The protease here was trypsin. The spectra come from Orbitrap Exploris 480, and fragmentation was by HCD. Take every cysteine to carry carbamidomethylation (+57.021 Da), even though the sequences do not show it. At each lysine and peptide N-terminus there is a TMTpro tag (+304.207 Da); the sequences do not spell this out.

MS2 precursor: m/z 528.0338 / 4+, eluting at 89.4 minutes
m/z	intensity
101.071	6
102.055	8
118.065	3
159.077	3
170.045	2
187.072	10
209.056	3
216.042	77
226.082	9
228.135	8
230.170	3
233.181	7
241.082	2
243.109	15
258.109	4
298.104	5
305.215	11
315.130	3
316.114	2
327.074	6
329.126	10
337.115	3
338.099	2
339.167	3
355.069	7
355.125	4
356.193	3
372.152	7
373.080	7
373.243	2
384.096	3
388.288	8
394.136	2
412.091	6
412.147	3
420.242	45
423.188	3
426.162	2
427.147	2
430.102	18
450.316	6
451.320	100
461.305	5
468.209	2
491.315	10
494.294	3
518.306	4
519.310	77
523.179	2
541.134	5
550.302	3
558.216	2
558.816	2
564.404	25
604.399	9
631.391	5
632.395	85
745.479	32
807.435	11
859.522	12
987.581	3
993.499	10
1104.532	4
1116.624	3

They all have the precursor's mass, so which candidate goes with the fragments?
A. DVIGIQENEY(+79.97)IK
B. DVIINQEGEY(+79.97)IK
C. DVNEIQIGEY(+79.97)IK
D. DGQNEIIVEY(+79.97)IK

DVIINQEGEY(+79.97)IK, choice B. Matched b and y ion counts: 6 for A, 11 for B, 7 for C and 4 for D.

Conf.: secure
Assignments: 451.320 [y1]; 564.404 [y2]; 807.435 [y3]; 993.499 [y5]; 420.242 [b1]; 519.310 [b2]; 632.395 [b3]; 745.479 [b4]; 859.522 [b5]; 987.581 [b6]; 1116.624 [b7]; 1104.532 [y6-H2O]; 491.315 [a2]; 604.399 [a3]; 159.077 [internal EG-CO]; 187.072 [internal EG]; 228.135 [internal IN]; 243.109 [internal NQ]; 258.109 [internal QE]; 298.104 [internal EGE-H2O]; 315.130 [internal QEG]; 316.114 [internal EGE]; 355.069 [internal EY(+79.97)-H2O]; 356.193 [internal INQ]; 372.152 [internal NQE]; 373.080 [internal EY(+79.97)]; 412.091 [internal GEY(+79.97)-H2O]; 430.102 [internal GEY(+79.97)]; 101.071 [Imm-Q]; 102.055 [Imm-E]; 216.042 [Imm-Y(ph)]; 305.215 [tag ion]